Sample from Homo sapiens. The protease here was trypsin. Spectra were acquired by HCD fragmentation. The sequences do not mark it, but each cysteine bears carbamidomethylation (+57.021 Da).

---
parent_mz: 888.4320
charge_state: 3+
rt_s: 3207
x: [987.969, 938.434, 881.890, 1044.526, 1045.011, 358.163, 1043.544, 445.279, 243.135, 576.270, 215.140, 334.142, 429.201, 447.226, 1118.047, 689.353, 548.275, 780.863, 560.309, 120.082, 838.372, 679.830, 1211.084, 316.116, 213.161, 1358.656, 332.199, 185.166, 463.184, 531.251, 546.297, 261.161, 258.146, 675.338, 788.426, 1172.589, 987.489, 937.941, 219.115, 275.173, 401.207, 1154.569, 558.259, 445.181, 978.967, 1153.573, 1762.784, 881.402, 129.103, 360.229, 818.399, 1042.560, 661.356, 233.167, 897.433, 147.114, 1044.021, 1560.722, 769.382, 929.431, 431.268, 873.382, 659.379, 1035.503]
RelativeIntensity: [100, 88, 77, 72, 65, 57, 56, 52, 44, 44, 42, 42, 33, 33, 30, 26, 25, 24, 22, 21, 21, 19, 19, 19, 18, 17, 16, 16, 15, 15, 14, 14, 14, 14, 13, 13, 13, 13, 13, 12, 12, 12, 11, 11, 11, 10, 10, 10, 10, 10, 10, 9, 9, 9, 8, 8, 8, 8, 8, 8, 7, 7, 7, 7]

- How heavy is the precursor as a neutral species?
  2662.274 Da, obtained as 3 × (m/z − 1.00728).

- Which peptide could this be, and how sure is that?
  LEDAFIVISDSDGEEPKEEN[Deamidated]GLQK [99%]

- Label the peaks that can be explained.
  b(18)++ (987.969); y(17)++ (938.434); y(16)++ (881.890); b(3)+ (358.163); y(9)+ (1043.544); y(4)+ (445.279); b(2)+ (243.135); b(5)+ (576.270); a(2)+ (215.140); DAF internal (334.142); b(4)+ (429.201); DAFI internal (447.226); y(20)++ (1118.047); b(6)+ (689.353); a(5)+ (548.275); y(14)++ (780.863); y(5)+ (560.309); F immonium (120.082); y(15)++ (838.372); y(12)++ (679.830); y(22)++ (1211.084); EDA internal (316.116); IV internal (213.161); y(12)+ (1358.656); AFI internal (332.199); IV-CO internal (185.166); EDAF internal (463.184); FI internal (261.161); y(2)-NH3+ (258.146); b(7)+ (788.426); y(10)+ (1172.589); AF internal (219.115); y(2)+ (275.173); a(4)+ (401.207); y(10)-H2O+ (1154.569); b(5)-H2O+ (558.259); b(18)-H2O++ (978.967); y(21)++ (1153.573); y(16)+ (1762.784); y(1)-H2O+ (129.103); FIV internal (360.229); y(7)+ (818.399); a(6)+ (661.356); FI-CO internal (233.167); y(1)+ (147.114); y(14)+ (1560.722); y(21)+++ (769.382); y(17)-H2O++ (929.431); AFIV internal (431.268); y(16)-NH3++ (873.382); y(19)-H2O++ (1035.503)